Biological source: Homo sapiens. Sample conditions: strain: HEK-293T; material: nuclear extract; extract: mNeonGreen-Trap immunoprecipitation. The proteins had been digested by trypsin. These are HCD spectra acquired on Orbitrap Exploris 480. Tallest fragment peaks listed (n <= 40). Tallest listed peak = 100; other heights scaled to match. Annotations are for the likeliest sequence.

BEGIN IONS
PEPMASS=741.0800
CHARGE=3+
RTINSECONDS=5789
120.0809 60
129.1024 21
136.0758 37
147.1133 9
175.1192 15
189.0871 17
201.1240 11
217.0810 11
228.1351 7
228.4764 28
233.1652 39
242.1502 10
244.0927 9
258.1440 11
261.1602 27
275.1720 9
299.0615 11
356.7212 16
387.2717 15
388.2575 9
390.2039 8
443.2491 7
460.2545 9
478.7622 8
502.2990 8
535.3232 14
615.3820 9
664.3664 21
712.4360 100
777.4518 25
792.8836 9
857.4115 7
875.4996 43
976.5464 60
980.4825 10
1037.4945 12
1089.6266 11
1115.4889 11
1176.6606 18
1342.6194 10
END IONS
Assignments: 175.1192 (y1 +R); 387.2717 (y3 +LV); 502.2990 (y4 +D); 615.3820 (y5 +L); 712.4360 (y6 +P); 356.7212 (y6 2+); 875.4996 (y7 +Y); 976.5464 (y8 +T); 1089.6266 (y9 +L); 1176.6606 (y10 +S); 261.1602 (b2 +LF); 460.2545 (b5 +AGA); 233.1652 (a2); 201.1240 (internal-SL); 242.1502 (internal-GAL); 120.0809 (Imm-F); 136.0758 (Imm-Y)
Candidate peptides:
* LFAGALAGTTAASLTYPLDLVR (0.99)
Modified residues: none; Molecular formula: C102H165N25O30; Theoretical neutral mass: 2220.2154 Da; Precursor error: +1.2 ppm; Bond coverage: 11 of 21; Organism: Homo sapiens; Observed mass: 2220.218 Da
Apparently also in the isolation window: SENERLQEELNKNLFDNLIEFLQK, 4+, precursor 741.63. Ions: 147.1133 (y1); 217.0810 (b2); 275.1720 (y2); 388.2575 (y3); 535.3232 (y4); 664.3664 (y5); 777.4518 (y6); 857.4115 (b7); 1342.6194 (b11)